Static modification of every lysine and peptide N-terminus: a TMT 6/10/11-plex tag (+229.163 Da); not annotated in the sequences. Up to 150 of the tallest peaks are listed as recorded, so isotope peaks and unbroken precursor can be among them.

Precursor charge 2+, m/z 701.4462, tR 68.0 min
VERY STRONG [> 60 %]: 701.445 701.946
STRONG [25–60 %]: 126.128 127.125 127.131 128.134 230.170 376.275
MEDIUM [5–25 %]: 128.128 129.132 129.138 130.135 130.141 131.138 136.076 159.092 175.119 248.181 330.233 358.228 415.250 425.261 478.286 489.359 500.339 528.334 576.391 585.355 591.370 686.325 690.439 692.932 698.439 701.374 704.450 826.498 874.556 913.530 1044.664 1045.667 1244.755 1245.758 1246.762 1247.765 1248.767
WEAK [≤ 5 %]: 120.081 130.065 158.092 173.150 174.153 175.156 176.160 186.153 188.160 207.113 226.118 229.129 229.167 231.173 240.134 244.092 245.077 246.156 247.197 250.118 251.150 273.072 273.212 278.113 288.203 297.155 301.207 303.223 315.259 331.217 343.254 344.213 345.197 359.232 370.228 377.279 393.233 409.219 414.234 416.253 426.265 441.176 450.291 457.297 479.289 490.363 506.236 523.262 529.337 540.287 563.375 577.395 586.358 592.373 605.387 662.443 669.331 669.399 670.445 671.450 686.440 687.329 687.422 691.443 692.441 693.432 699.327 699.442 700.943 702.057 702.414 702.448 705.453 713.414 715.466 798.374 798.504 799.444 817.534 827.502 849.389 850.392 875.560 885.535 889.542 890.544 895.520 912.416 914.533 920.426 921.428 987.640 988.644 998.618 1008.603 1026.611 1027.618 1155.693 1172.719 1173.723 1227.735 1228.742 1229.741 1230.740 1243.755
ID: QGLGLQSLK
Conf.: high
Precursor error: +1.5 ppm; Explained intensity: 71%; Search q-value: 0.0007; Taxon: Drosophila melanogaster
Peak labels: reporter (126.128), reporter (127.125), reporter (127.131), reporter (128.128), reporter (128.134), reporter (129.132), reporter (129.138), reporter (130.135), reporter (130.141), reporter (131.138), intact tag (230.170), intact tag iso1 (231.173), a(1) (330.233), y(4)-NH3(2+) (344.213), b(1) (358.228), b(1) iso1 (359.232), y(1) (376.275), y(1) iso1 (377.279), b(2) (415.250), b(2) iso1 (416.253), y(2) (489.359), y(2) iso1 (490.363), a(3) (500.339), b(3) (528.334), b(3) iso1 (529.337), y(3) (576.391), y(3) iso1 (577.395), b(4) (585.355), b(4) iso1 (586.358), a(5) (670.445), a(5) iso1 (671.450), y(4)-H2O (686.440), y(4)-NH3 (687.422), prec-NH3(2+) (692.932), prec-NH3(2+) iso1 (693.432), b(5) (698.439), b(5) iso1 (699.442), prec(2+) (701.445), prec(2+) iso1 (701.946), prec(2+) iso2 (702.448), y(4) (704.450), y(4) iso1 (705.453), a(6) (798.504), y(5) (817.534), b(6) (826.498), b(6) iso1 (827.502), y(6) (874.556), y(6) iso1 (875.560), a(7) (885.535), b(7)-H2O (895.520), b(7) (913.530), b(7) iso1 (914.533), y(7) (987.640), y(7) iso1 (988.644), a(8) (998.618), b(8)-H2O (1008.603), b(8) (1026.611), b(8) iso1 (1027.618), y(8) (1044.664), y(8) iso1 (1045.667)

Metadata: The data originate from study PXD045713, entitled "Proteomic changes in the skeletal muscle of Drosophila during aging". Taxon: Drosophila melanogaster. Conditions of this sample: run type: fraction series; strain: w1118; material: thorax (skeletal muscle), male; mixed conditions: age 1 week and 8 weeks; fraction: 7. Digestion protease: trypsin. Peptides were fragmented with HCD and the spectra were recorded on Orbitrap Fusion.